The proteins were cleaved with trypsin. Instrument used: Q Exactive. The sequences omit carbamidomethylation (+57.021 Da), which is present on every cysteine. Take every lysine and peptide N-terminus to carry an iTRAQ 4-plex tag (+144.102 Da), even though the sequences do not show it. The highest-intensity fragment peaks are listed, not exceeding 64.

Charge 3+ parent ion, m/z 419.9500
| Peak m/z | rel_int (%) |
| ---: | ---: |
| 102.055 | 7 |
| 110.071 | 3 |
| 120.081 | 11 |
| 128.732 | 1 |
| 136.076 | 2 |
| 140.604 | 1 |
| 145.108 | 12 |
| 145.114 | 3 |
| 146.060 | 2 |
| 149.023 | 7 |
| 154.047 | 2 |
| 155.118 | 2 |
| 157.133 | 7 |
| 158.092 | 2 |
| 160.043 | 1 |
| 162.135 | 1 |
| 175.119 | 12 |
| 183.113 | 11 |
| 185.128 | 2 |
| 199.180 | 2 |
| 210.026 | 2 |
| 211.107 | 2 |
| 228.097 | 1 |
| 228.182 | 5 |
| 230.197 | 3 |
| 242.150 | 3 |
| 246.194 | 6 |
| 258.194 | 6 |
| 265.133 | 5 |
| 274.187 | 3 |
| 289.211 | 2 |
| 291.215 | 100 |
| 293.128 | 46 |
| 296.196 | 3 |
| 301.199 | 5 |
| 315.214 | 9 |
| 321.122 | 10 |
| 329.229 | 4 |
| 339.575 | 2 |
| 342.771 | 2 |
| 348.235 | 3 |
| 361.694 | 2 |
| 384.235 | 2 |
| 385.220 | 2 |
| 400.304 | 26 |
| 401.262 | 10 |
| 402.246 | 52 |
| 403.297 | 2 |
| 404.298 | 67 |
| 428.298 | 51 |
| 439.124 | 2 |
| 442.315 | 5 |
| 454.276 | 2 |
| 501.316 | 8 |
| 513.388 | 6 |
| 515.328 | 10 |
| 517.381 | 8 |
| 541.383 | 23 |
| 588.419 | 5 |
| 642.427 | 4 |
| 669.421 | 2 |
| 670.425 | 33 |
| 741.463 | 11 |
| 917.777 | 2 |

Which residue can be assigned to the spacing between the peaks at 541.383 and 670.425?
The gap is 129.042, which matches glutamate (E), residue mass 129.043.

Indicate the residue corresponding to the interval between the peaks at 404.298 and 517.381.
The gap is 113.083, which matches leucine or isoleucine (L/I), residue mass 113.084.

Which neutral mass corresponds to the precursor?
M = (m/z − 1.00728) × 3 = 1256.828 Da.

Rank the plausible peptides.
LGLLEALLK
P(correct): 99%
Lower-ranked matches: -

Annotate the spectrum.
102.055 = immonium E; 145.108 = whole tag; 157.133 = internal AL-CO; 185.128 = internal AL; 230.197 = a1; 258.194 = b1; 274.187 = y1-NH3; 291.215 = y1; 315.214 = b2; 400.304 = a3; 404.298 = y2; 428.298 = b3; 513.388 = a4; 517.381 = y3; 541.383 = b4; 588.419 = y4; 642.427 = a5; 670.425 = b5; 741.463 = b6

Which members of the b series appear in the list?
b1, b2, b3, b4, b5 and b6.

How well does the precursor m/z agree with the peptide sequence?
The error is -2.4 ppm relative to the theoretical m/z of 419.9510.